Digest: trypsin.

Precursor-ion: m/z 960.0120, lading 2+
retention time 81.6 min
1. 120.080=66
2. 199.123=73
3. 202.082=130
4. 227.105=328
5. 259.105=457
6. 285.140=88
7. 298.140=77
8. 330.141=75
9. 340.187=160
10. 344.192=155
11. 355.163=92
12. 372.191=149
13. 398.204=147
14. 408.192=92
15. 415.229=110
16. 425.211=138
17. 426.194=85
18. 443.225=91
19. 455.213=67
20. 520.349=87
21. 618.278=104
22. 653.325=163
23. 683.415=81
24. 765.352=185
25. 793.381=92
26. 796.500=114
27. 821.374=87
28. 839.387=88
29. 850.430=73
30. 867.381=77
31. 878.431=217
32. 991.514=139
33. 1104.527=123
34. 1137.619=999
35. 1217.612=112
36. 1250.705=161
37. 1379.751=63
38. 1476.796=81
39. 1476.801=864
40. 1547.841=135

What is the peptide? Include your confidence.
SNGLAPEIPEDLYFLIK (confidence 99%)

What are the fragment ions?
immonium F = 120.080, b2 = 202.082, PE internal = 227.105, b3 = 259.105, APE internal = 298.140, PEI internal = 340.187, a4 = 344.192, b4-NH3 = 355.163, b4 = 372.191, a5 = 415.229, b5-H2O = 425.211, b5-NH3 = 426.194, b5 = 443.225, IPED internal = 455.213, y4 = 520.349, PEDLY internal = 618.278, y5 = 683.415, PEDLYF internal = 765.352, y6 = 796.500, y9 = 1137.619, y10 = 1250.705, y11 = 1379.751, y12 = 1476.796, y13 = 1547.841

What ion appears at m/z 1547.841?
m/z 1547.841 = y13; the last 13 residues (APEIPEDLYFLIK), charge 1+.

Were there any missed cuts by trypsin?
Count: 0.